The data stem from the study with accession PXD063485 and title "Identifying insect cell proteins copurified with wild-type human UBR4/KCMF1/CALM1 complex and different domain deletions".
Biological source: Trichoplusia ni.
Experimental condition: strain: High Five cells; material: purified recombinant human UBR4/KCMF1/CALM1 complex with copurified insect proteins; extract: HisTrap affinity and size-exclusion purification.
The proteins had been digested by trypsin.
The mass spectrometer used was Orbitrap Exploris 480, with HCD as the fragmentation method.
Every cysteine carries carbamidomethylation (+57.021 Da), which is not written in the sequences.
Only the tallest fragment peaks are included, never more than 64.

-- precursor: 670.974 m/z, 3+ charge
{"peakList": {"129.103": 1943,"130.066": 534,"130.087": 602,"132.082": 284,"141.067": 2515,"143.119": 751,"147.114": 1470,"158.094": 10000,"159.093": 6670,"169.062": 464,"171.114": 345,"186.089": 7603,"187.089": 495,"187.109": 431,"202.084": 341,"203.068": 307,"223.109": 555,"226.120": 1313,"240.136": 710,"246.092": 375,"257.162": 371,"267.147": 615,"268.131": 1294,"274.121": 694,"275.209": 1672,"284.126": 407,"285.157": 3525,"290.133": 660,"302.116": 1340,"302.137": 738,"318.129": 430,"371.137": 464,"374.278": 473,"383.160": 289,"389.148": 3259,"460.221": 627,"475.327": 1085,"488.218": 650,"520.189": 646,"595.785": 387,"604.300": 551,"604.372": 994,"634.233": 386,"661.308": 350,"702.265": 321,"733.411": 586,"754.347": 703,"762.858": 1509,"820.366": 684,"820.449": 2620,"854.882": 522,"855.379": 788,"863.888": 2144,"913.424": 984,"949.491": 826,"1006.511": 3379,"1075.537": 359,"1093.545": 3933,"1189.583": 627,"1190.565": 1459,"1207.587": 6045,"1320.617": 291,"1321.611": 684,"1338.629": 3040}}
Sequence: NAVSDWMNSGESEETVKK
Posterior probability: 0.99
Lower-ranked matches: none
Modifications: none
Calculated mass: 2009.9000 Da
Matched intensity: 91%
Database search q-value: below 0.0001
Species: Trichoplusia ni
Peak labels: y1-H2O = 129.103, y1-NH3 = 130.087, int(AV-CO) = 143.119, y1 = 147.114, a2 = 158.094, W immonium = 159.093, b2-NH3 = 169.062, int(AV) = 171.114, b2 = 186.089, int(VS) = 187.109, int(NS) = 202.084, int(SD) = 203.068, int(MN) = 246.092, a3 = 257.162, b3-H2O = 267.147, b3-NH3 = 268.131, int(DW-CO) = 274.121, y2 = 275.209, int(VSD-H2O) = 284.126, b3 = 285.157, int(WM-CO) = 290.133, int(DW) = 302.116, int(VSD) = 302.137, int(WM) = 318.129, int(SDW-H2O) = 371.137, y3 = 374.278, int(SDW) = 389.148, y4 = 475.327, int(VSDW) = 488.218, int(SDWM) = 520.189, y11-NH3^2+ = 595.785, y11^2+ = 604.300, y5 = 604.372, y12-NH3^2+ = 661.308, y6 = 733.411, y13-NH3^2+ = 754.347, y13^2+ = 762.858, y14^2+ = 820.366, y7 = 820.449, y15-H2O^2+ = 854.882, y15-NH3^2+ = 855.379, y15^2+ = 863.888, y16^2+ = 913.424, y8 = 949.491, y9 = 1006.511, y10-H2O = 1075.537, y10 = 1093.545, y11-H2O = 1189.583, y11-NH3 = 1190.565, y11 = 1207.587, y12-H2O = 1320.617, y12-NH3 = 1321.611, y12 = 1338.629